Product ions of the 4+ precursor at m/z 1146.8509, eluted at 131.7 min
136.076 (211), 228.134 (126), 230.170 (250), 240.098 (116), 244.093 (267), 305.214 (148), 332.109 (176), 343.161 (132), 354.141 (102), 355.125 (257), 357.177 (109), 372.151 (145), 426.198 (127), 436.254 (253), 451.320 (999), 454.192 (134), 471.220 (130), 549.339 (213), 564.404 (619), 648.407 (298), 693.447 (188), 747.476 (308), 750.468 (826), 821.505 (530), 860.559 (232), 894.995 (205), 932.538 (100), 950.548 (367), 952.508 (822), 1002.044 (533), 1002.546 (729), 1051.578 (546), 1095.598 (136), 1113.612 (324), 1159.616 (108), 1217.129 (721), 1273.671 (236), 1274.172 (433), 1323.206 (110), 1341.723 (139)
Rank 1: (tmtpro)-MLVVLLQGTREEDDVVSEDLVQQDVQDLYEAGELK(tmtpro), firm
PTMs: a TMTpro tag on the N-terminus and a TMTpro tag on K35
Explained intensity: 92%
Cleavages seen: 21 of 34
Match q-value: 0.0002
Protein: Annexin A6 (ANXA6, P08133)
Species: Homo sapiens
Stretches of unproven order: L6-D13, S17-E18, Q22-Q26, D27-L28
Peak assignments: 451.320 is y1, 750.468 is y4, 952.508 is b14²⁺, 1002.546 is b15²⁺ isotope, 1217.129 is b19²⁺, 564.404 is y2, 1051.578 is b16²⁺, 1002.044 is b15²⁺, 821.505 is y5, 1274.172 is b20²⁺ isotope, 950.548 is y6, 1113.612 is y7, 747.476 is b4, 648.407 is b3, 244.093 is int QD, 436.254 is b1, 1273.671 is b20²⁺, 860.559 is b5, 549.339 is b2, 136.076 is imm. Y, 894.995 is b13²⁺, 693.447 is y3, 332.109 is int SED, 305.214 is tag ion, 372.151 is int QQD, 1341.723 is y9, 1095.598 is y7-H2O, 343.161 is int QDV, 471.220 is int VQQD, 228.134 is int VQ, 1323.206 is b21²⁺, 357.177 is int QDL, 1159.616 is b18²⁺, 932.538 is y6-H2O

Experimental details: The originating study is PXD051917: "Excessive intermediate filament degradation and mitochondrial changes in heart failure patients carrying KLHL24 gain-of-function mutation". Source species: Homo sapiens. The protease here was trypsin. The instrument in this experiment was Orbitrap Exploris 480; ions were fragmented by HCD.